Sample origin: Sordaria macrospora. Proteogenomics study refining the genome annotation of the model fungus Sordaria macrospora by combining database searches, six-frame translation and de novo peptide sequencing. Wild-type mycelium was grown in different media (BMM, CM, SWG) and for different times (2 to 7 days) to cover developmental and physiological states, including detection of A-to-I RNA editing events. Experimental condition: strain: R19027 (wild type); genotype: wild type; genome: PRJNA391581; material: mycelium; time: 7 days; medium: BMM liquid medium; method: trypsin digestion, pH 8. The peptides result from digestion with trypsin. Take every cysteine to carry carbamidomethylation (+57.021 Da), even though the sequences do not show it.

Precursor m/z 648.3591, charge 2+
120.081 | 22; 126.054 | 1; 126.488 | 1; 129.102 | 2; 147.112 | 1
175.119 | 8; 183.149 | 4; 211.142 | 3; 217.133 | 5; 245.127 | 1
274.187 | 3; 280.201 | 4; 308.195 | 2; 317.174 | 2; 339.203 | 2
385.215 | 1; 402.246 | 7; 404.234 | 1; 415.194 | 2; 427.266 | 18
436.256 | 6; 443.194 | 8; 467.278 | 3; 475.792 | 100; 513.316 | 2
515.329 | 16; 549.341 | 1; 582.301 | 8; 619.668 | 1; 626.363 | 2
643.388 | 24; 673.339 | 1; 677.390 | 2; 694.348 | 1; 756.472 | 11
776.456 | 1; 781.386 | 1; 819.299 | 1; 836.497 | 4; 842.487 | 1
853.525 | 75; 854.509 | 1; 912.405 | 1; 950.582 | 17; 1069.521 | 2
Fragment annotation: imm(F) (120.081) | y1 (175.119) | int. PL-CO (183.149) | int. PL (211.142) | int. FP-CO (217.133) | int. FP (245.127) | y2 (274.187) | int. PPL (308.195) | int. PLQ (339.203) | y3-NH3 (385.215) | y3 (402.246) | a4 (415.194) | y7^2 (427.266) | int. PPLQ (436.256) | b4 (443.194) | y8-NH3^2 (467.278) | y8^2 (475.792) | y4 (515.329) | int. PPLQL (549.341) | y5-NH3 (626.363) | y5 (643.388) | y6 (756.472) | b7 (781.386) | y7-NH3 (836.497) | y7 (853.525) | y8 (950.582)
Possible sequences:
* (pyro)-QSFPPLQLQVR (99%)
Explained intensity: 91%
Bonds covered: 8 of 10
Protein match: HECT-type E3 ubiquitin transferase (SMACR_06263, A0A8S8ZDN5)
Neutral mass: 1294.704 Da
Residues whose order the peaks leave open: Q1-F3